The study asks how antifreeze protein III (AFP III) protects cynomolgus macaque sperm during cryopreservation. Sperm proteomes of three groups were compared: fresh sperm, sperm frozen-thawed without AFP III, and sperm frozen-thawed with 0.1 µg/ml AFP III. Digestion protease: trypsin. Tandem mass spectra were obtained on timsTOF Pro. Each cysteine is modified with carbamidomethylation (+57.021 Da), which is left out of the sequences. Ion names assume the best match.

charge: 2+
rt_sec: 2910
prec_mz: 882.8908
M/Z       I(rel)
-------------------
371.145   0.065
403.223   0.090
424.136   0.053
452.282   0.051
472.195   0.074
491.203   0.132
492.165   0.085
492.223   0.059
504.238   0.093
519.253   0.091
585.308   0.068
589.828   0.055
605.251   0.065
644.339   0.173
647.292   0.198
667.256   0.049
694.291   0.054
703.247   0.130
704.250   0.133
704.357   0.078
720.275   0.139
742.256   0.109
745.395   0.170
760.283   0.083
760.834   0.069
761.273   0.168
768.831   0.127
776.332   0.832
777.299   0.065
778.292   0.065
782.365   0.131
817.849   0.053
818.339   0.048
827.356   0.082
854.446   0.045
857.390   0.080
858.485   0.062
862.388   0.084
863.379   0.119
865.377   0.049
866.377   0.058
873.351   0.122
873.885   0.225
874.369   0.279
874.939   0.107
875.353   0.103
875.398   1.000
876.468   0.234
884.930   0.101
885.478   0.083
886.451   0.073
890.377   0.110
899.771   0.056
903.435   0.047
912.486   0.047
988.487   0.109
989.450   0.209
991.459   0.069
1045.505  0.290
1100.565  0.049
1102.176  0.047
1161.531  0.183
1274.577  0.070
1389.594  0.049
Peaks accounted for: y(3) +DLR (403.223), y(5) +ED (647.292), y(6) +E (776.332), y(7) +V (875.398), y(8) +I (988.487), y(9) +G (1045.505), y(11) +ND (1274.577), y(12) +D (1389.594), y(13) 2+ +F (768.831), b(4) (491.203), b(5) +N (605.251), b(6) +D (720.275), b(7) +G (777.299), b(8) +I (890.377), b(9) +V (989.450), y(7)-H2O (857.390), y(14)-NH3 2+ (817.849), b(6)-NH3 (703.247), b(8)-NH3 (873.351), a(8) (862.388), precursor-H2O 2+ (873.885), precursor-NH3 2+ (874.369), internal DFDN (492.165)
First choice: LDFDNDGIVEEDDLR - 99%
Modifications: none
Elemental formula: C74H113N19O31
Calculated mass: 1763.7850 Da
Bonds covered: 10 of 14
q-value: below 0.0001
Precursor neutral mass: 1763.767 Da
Order not fixed by the main ion series: L1-D2, E11-D12, D13-R15